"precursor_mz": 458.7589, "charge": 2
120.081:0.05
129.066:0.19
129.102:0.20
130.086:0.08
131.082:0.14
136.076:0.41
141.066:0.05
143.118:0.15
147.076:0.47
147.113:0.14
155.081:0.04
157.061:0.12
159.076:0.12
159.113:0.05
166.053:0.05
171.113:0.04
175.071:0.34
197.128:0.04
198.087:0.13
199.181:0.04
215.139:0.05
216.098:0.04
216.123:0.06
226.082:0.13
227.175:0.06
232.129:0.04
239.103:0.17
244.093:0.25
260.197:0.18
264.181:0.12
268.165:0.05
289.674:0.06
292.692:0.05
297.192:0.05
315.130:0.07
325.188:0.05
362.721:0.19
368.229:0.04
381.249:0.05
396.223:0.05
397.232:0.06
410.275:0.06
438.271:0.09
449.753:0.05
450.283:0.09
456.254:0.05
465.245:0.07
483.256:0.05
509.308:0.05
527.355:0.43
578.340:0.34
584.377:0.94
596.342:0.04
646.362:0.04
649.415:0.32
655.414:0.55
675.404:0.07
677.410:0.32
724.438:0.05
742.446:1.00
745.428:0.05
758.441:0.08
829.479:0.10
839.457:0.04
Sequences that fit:
#1 SSSAGPGLLK (0.99)
Modified residues: none
Theoretical neutral mass: 915.5025 Da
Precursor error: +0.8 ppm
Intensity explained: 68%
Bonds covered: 7 of 9
From protein: Keratin, type II cytoskeletal 7 (KRT7, P08729)
Position in protein: 444-453
Precursor neutral mass: 915.503 Da
Order not fixed by the main ion series: P6-L8
Assigned peaks: 129.066 is AG internal; 129.102 is y1-H2O+; 130.086 is y1-NH3+; 131.082 is SA-CO internal; 141.066 is SA-H2O internal; 143.118 is GL-CO internal; 147.076 is a2+; 147.113 is y1+; 155.081 is GP internal; 157.061 is b2-H2O+; 159.076 is SA internal; 171.113 is GL internal; 175.071 is b2+; 198.087 is SAG-H2O internal; 199.181 is LL-CO internal; 216.098 is SAG internal; 227.175 is LL internal; 244.093 is b3-H2O+; 260.197 is y2+; 264.181 is y5++; 268.165 is PGL internal; 292.692 is y6++; 315.130 is b4-H2O+; 325.188 is GPGL internal; 362.721 is y8-H2O++; 381.249 is PGLL internal; 449.753 is prec-H2O++; 527.355 is y5+; 584.377 is y6+; 655.414 is y7+; 724.438 is y8-H2O+; 742.446 is y8+; 829.479 is y9+

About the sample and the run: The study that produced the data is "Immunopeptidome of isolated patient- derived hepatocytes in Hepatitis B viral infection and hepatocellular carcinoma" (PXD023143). This sample is of Homo sapiens origin. No digest: the peptides were measured without adding a protease. The mass spectrometer used was Orbitrap Fusion Lumos, with HCD as the fragmentation method.